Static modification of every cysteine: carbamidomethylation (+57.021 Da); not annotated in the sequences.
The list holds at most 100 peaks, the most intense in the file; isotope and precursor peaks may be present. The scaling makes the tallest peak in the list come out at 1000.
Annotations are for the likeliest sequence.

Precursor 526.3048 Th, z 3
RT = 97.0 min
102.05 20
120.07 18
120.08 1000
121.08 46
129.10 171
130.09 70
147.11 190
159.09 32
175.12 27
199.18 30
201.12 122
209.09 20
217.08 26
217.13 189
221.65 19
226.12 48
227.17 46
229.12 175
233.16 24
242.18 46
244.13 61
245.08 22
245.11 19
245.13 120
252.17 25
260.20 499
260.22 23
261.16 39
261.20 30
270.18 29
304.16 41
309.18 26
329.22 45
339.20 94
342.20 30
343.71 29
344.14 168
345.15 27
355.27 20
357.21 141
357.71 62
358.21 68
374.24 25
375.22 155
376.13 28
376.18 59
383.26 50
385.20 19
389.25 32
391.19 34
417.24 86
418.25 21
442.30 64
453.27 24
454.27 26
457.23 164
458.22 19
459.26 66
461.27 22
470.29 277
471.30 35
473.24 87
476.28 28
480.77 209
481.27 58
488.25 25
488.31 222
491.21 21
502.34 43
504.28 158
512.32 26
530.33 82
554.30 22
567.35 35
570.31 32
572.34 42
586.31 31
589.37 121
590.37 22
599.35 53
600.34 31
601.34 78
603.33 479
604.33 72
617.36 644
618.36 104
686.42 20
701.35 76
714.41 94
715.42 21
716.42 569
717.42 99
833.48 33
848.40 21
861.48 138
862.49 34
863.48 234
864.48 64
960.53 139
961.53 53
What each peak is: 147.11 is y1; 260.20 is y2; 375.22 is y3; 488.31 is y4; 603.33 is y5; 716.42 is y6; 863.48 is y7; 960.53 is y8; 480.77 is y8++; 554.30 is y9++; 244.13 is b2; 357.21 is b3; 470.29 is b4; 617.36 is b5; 309.18 is b5++; 714.41 is b6; 861.48 is b7; 129.10 is y1-H2O; 130.09 is y1-NH3; 242.18 is y2-H2O; 586.31 is y5-NH3; 226.12 is b2-H2O; 339.20 is b3-H2O; 453.27 is b4-NH3; 599.35 is b5-H2O; 600.34 is b5-NH3; 329.22 is a3; 442.30 is a4; 589.37 is a5; 686.42 is a6; 833.48 is a7; 199.18 is internal LI-CO; 201.12 is internal LD-CO; 217.13 is internal FP-CO; 227.17 is internal LI; 229.12 is internal LD; 233.16 is internal IF-CO; 245.13 is internal FP; 261.16 is internal IF; 342.20 is internal LDI; 344.14 is internal DID; 355.27 is internal KLI; 358.21 is internal IFP; 374.24 is internal LIF; 376.18 is internal FLD; 457.23 is internal LDID; 473.24 is internal PFLD; 502.34 is internal KLIF; 701.35 is internal PFLDID; 120.08 is imm(F); 121.08 is imm(F) M+1; 261.20 is y2 M+1; 345.15 is internal DID M+1; 471.30 is b4 M+1; 481.27 is y8++ M+1; 590.37 is a5 M+1; 604.33 is y5 M+1; 618.36 is b5 M+1; 715.42 is b6 M+1; 717.42 is y6 M+1; 862.49 is b7 M+1; 864.48 is y7 M+1; 961.53 is y8 M+1
Candidate: DKLIFPFLDIDLK (secure, 99%)
Formula: C77H121N15O20
Theoretical neutral mass: 1575.8912 Da
Mass error: +0.8 ppm
Matched intensity: 86%
Cleavages seen: 11 of 12
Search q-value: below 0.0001
Precursor neutral mass: 1575.893 Da

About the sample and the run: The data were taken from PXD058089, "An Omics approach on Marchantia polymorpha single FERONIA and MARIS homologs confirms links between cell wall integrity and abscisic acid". Sample species: Marchantia polymorpha. Conditions of this sample: run type: fraction series; material: thallus with rhizoids; pooled conditions: Tak-1, Tak-2, Mpfer-1, Mpmri-1; extract: strong cation exchange fractionation; fraction: SCX fraction 8. The digest was prepared with trypsin. The mass spectrometer used was Q Exactive Plus, with HCD as the fragmentation method.